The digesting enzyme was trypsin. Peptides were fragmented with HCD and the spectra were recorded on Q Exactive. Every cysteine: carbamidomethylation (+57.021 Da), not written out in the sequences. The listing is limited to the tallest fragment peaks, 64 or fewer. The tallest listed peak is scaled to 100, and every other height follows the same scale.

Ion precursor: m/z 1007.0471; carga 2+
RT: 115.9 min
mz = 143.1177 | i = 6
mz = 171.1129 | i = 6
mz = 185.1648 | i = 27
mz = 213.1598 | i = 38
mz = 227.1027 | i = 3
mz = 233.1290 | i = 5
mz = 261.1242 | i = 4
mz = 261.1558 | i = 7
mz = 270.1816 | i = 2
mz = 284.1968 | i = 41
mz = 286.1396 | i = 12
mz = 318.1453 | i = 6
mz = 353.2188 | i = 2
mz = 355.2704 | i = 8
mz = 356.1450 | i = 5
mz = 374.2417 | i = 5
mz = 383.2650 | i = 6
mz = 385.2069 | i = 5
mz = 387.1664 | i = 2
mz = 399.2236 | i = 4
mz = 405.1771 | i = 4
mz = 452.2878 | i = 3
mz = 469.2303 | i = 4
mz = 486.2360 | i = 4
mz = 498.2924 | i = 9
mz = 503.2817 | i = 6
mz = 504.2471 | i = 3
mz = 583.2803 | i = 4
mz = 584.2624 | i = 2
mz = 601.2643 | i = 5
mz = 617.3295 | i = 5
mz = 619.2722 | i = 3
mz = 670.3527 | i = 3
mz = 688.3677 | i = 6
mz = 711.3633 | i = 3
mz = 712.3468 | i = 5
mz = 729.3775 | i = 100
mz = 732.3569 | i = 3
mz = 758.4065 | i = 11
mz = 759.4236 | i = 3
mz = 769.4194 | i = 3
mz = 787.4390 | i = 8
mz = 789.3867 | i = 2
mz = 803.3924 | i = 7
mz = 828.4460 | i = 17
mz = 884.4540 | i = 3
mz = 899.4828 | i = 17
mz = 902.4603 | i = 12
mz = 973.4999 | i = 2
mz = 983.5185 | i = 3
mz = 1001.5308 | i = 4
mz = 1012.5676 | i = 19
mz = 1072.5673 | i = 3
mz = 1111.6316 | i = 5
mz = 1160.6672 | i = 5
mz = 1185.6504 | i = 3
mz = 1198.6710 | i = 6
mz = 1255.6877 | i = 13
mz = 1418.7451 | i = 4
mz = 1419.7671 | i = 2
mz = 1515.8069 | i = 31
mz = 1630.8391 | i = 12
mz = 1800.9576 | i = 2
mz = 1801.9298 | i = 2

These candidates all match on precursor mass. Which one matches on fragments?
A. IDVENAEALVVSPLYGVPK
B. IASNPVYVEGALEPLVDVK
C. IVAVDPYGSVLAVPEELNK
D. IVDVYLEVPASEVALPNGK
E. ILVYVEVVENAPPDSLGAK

Candidate C. Matched b and y ion counts: 0 for A, 1 for B, 21 for C, 2 for D and 0 for E.

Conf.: high
Explained peaks:
mz,ion
143.12,int(VA-CO)
171.11,int(VA)
185.16,a2
213.16,b2
227.10,int(PE)
233.13,int(PY-CO)
261.12,int(PY)
261.16,y2
270.18,int(VAV)
284.20,b3
286.14,int(AVD)
318.15,int(PYG)
355.27,a4
356.15,int(PEE)
374.24,y3
383.27,b4
385.21,int(VAVD)
405.18,int(PYGS)
469.23,int(PEEL)
498.29,b5
503.28,y4
504.25,int(PYGSV)
617.33,int(PYGSVL)
711.36,y6-H2O
712.35,y6-NH3
729.38,y6
758.41,b7
828.45,y7
884.45,b9-H2O
899.48,y8
902.46,b9
983.52,b10-H2O
1001.53,b10
1012.57,y9
1111.63,y10
1185.65,b12
1198.67,y11
1255.69,y12
1418.75,y13
1515.81,y14
1630.84,y15